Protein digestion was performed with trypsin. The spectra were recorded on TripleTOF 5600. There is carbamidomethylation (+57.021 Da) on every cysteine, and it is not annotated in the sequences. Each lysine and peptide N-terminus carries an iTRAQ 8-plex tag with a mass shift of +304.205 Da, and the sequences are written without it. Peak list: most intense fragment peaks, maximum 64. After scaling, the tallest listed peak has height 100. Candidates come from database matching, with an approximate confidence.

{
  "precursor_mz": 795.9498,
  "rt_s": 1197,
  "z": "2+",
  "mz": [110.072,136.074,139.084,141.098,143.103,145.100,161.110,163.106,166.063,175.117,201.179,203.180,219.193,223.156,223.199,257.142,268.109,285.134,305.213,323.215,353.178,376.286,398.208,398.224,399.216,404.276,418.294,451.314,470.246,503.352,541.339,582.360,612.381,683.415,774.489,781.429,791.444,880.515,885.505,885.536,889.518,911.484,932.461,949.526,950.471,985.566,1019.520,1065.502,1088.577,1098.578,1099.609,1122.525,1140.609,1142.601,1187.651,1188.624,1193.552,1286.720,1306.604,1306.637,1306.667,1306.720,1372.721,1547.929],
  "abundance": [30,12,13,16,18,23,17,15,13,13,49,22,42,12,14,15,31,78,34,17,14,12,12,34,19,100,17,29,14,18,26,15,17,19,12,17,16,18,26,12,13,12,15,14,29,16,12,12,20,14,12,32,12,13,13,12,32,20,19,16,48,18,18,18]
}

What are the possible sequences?
VVYDVEMK
Reliability: 99%

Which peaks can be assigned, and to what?
404.276: b1
305.213: cleaved tag
451.314: y1
1088.577: y6
503.352: b2
880.515: b5
781.429: b4
582.360: y2
1187.651: y7
376.286: a1
1140.609: b7
136.074: immonium Y

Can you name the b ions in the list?
b1, b2, b4, b5 and b7.